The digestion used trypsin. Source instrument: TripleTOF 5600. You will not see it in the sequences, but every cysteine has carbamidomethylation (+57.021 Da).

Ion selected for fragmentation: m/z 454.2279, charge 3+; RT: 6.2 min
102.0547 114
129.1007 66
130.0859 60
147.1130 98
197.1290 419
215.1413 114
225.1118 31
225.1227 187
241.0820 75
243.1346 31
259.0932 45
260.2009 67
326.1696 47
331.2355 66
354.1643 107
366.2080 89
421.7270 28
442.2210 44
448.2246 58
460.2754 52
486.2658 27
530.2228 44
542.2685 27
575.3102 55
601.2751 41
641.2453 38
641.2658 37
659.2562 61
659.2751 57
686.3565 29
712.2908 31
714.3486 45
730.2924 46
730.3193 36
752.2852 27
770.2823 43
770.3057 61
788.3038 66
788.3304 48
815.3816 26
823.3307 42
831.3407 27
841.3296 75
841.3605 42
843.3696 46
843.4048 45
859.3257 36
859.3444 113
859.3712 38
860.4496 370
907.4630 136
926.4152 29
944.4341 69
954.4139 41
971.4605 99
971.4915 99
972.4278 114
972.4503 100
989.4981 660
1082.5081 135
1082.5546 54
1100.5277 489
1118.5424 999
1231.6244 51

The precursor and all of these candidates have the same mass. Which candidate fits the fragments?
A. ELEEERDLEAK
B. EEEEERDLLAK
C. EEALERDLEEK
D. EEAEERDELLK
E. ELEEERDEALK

E

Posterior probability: 0.99
Assigned peaks: 1118.5424 y9, 989.4981 y8, 1100.5277 y9-H2O, 860.4496 y7, 225.1227 b2-H2O, 102.0547 a1, 215.1413 a2, 354.1643 b3-H2O, 971.4915 y8-H2O, 147.1130 y1, 366.2080 y6(2+), 241.0820 internal-EE-H2O, 260.2009 y2, 331.2355 y3, 130.0859 y1-NH3, 448.2246 precursor-H2O(3+), 575.3102 y5, 460.2754 y4, 1231.6244 y10, 259.0932 internal-EE, 530.2228 internal-EERD, 243.1346 b2, 421.7270 y7-H2O(2+)